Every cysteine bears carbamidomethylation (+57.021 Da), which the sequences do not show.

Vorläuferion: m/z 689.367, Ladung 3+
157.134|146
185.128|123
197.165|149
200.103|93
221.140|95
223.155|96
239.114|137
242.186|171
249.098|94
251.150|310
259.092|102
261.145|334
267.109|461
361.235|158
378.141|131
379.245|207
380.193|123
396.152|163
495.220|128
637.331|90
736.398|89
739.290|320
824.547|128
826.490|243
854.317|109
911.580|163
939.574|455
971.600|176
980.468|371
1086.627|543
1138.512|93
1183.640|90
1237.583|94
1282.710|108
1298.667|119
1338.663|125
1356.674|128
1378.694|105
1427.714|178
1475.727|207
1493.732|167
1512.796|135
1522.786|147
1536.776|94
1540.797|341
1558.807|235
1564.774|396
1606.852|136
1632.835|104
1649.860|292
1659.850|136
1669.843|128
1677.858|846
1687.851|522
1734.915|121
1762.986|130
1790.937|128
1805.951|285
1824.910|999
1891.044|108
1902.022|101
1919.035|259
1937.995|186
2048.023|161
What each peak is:
a2 239.114
y2-H2O 242.186
b2-H2O 249.098
b2 267.109
b3-H2O 378.141
b3 396.152
b4 495.220
b6 739.290
b7 854.317
b9 1138.512
b10 1237.583
b12-H2O 1475.727
b12 1493.732
a13 1536.776
b13 1564.774
a14 1649.860
b14-H2O 1659.850
b14 1677.858
Sequence: HEEVEDDRKVKQALEKL [likely]; KLHEEVEDDRKVKQALE [unlikely]
Precursor neutral mass: 2065.079 Da

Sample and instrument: The sample under study is from Caenorhabditis elegans. Sample details: strain: syp-4::ha(ie29); gfp::cosa-1(meIs8); genotype: HA-tagged SYP-4, GFP-tagged COSA-1; material: meiotic nuclei from germline; time: young adult (48 hours after L1); medium: peptone-enriched nematode growth medium with E. coli OP50; treatment: bait: anti-HA antibody (SYP-4::HA); extract: anti-HA immunoprecipitation, in-gel digestion. The protease used was chymotrypsin.